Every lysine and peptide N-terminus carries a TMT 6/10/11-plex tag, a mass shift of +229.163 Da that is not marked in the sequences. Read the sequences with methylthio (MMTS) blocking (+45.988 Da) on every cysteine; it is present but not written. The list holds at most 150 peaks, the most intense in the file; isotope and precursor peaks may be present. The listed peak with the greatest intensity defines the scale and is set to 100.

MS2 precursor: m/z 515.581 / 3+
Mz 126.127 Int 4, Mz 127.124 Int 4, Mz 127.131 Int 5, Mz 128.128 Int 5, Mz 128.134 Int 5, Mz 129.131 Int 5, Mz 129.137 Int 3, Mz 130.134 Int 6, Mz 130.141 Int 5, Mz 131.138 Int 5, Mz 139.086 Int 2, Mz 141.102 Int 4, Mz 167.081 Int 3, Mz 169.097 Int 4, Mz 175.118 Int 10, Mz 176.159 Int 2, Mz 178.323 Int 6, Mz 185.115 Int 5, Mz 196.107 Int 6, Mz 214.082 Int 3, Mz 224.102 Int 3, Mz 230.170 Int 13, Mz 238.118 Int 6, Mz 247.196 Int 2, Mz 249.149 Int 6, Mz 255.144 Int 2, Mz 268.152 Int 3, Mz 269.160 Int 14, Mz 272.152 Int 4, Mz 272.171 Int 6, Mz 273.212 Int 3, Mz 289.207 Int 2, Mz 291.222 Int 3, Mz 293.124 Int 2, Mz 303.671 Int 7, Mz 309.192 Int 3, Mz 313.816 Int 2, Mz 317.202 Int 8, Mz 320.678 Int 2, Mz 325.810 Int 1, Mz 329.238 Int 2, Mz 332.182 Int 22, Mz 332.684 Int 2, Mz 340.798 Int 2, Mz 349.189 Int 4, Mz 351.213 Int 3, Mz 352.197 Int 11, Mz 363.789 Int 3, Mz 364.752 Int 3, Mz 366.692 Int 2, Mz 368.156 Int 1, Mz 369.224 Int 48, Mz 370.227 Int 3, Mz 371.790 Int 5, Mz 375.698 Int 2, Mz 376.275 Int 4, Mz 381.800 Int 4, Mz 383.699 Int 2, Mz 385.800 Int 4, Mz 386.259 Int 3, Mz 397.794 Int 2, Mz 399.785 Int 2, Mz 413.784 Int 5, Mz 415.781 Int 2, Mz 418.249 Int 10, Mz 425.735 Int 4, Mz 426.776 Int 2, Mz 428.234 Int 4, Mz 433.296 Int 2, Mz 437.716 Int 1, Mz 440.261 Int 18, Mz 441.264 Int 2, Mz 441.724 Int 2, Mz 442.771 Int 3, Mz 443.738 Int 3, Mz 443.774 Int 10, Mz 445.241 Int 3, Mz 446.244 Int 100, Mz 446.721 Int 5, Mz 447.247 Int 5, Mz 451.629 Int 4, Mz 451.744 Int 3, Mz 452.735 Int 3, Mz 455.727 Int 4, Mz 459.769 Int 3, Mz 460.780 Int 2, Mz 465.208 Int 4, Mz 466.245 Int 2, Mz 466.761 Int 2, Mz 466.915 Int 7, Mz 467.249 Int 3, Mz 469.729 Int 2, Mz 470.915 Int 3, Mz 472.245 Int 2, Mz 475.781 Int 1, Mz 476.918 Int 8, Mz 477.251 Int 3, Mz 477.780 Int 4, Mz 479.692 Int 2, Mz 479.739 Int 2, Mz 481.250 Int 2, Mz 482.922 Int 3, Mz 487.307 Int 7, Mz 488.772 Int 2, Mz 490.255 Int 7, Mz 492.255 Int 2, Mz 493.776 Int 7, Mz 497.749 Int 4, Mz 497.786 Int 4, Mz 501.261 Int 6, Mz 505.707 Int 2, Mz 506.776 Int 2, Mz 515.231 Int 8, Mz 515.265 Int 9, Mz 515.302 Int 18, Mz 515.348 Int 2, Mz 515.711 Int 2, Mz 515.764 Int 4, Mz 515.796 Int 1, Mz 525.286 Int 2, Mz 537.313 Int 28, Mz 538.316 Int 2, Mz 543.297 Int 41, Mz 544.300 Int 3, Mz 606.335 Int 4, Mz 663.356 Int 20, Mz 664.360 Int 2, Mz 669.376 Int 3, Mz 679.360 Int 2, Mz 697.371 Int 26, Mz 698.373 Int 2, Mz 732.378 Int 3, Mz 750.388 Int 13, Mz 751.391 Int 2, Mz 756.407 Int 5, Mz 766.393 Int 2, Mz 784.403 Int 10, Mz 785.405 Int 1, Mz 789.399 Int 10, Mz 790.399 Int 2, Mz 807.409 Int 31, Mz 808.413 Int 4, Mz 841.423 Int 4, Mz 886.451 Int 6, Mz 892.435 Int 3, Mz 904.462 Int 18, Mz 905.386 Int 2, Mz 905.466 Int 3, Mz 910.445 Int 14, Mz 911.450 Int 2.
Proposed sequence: SEPPGSGS(ph)PAPPR
Certainty: near certain
Mods: phosphorylation on S8; Calculated monoisotopic mass: 1543.7235 Da; Explained intensity: 66%; Cleavages seen: 12 of 12; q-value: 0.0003; Organism: Mus musculus; Order taken from the database: none
Peak labels:
ion	m/z
reporter	126.127
reporter	127.124
reporter	127.131
reporter	128.128
reporter	128.134
reporter	129.131
reporter	129.137
reporter	130.134
reporter	130.141
reporter	131.138
internal-PA-CO	141.102
internal-PA	169.097
y(1)	175.118
y(3)^2+	185.115
intact tag	230.170
y(2)-NH3	255.144
y(5)^2+	269.160
y(2)	272.171
a(1)	289.207
y(6)-H3PO4^2+	303.671
b(1)	317.202
y(7)-H3PO4^2+	332.182
y(7)-H3PO4^2+ isotope	332.684
y(3)-H2O	351.213
y(3)-NH3	352.197
y(3)	369.224
y(3) isotope	370.227
y(8)-H3PO4^2+	375.698
a(2)	418.249
b(2)-H2O	428.234
y(4)	440.261
y(4) isotope	441.264
b(2)	446.244
b(2) isotope	447.247
y(10)-H3PO4^2+	452.735
precursor-H3PO4^3+	482.922
y(11)-H3PO4^2+	501.261
b(3)-H2O	525.286
y(5)	537.313
y(5) isotope	538.316
b(3)	543.297
b(3) isotope	544.300
y(6)-H3PO4	606.335
y(7)-H3PO4	663.356
y(7)-H3PO4 isotope	664.360
a(5)	669.376
b(5)-H2O	679.360
b(5)	697.371
b(5) isotope	698.373
y(8)-H3PO4	750.388
y(8)-H3PO4 isotope	751.391
a(6)	756.407
b(6)-H2O	766.393
b(6)	784.403
b(6) isotope	785.405
y(9)-H3PO4	807.409
y(9)-H3PO4 isotope	808.413
b(7)	841.423
y(10)-H3PO4	904.462
y(9)	905.386
y(10)-H3PO4 isotope	905.466
b(8)-H3PO4	910.445
b(8)-H3PO4 isotope	911.450

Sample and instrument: Derived from Mus musculus. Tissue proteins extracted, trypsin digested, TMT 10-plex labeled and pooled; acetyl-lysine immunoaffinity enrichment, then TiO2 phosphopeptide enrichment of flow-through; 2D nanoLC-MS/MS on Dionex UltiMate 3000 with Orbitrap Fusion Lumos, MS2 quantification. Experimental condition: strain: C57BL/6J; material: quadriceps muscle; extract: TiO2 phosphopeptide enrichment (acetyl-lysine flow-through); sex: female; mixed groups: young, aged, aged + Corylin, pooled reference. Protease used: trypsin. The data come from Orbitrap Fusion Lumos.